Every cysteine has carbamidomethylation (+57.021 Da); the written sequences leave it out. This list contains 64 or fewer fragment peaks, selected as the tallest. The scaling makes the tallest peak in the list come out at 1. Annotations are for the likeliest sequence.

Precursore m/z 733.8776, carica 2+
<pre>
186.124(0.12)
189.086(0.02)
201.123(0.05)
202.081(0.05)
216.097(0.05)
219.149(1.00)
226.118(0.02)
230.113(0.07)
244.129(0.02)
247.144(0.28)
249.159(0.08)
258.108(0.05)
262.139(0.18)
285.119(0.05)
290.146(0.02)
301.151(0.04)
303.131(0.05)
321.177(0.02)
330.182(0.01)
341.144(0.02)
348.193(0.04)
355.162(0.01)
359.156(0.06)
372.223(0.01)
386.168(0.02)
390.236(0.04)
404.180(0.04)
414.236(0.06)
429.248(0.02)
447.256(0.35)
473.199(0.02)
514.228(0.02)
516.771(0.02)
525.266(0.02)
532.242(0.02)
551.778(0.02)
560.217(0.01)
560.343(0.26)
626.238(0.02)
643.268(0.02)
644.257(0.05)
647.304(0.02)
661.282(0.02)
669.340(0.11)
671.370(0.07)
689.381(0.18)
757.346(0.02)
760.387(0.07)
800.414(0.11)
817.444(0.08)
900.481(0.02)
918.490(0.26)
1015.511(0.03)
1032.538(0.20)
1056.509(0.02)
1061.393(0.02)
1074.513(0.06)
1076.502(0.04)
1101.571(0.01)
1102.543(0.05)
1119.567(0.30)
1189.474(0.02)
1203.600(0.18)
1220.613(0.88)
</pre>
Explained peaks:
  262.139 y2 +DK
  390.236 y3 +K
  447.256 y4 +G
  560.343 y5 +L
  689.381 y6 +E
  817.444 y7 +Q
  918.490 y8 +T
  1032.538 y9 +N
  516.771 y9++
  1119.567 y10 +S
  1220.613 y11 +T
  247.144 b2 +FV
  348.193 b3 +T
  244.129 y2-H2O
  372.223 y3-H2O
  429.248 y4-H2O
  671.370 y6-H2O
  800.414 y7-NH3
  900.481 y8-H2O
  1015.511 y9-NH3
  1102.543 y10-NH3
  551.778 y10-NH3++
  1203.600 y11-NH3
  330.182 b3-H2O
  532.242 b5-NH3
  219.149 a2
  186.124 int GK
  189.086 int TS
  201.123 int VT
  202.081 int SN
  216.097 int NT
  230.113 int TQ
  258.108 int QE
  285.119 int TSN-H2O
  301.151 int GKD
  303.131 int TSN
  341.144 int TQE-H2O
  359.156 int TQE
  404.180 int TSNT
  414.236 int LGKD
  473.199 int NTQE
Putative peptide: FVTSNTQELGKDK [99%]
Modifications: none; Precursor error: -0.4 ppm; Matched intensity: 88%; Bond coverage: 10 of 12; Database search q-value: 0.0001; From protein: Serrate RNA effector molecule homolog (SRRT, Q9BXP5); Position in protein: 700-712; Protein's organism: Homo sapiens; Neutral mass: 1465.741 Da

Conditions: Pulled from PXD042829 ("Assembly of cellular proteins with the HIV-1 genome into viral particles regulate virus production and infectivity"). The sample analysed here came from Homo sapiens. Sample details: strain: SupT1; material: Flag immunoprecipitate from cell lysate. The peptides come from proteins digested with trypsin. For these measurements the instrument was Q Exactive. Charge deconvolution was applied to those fragments whose charge was readable.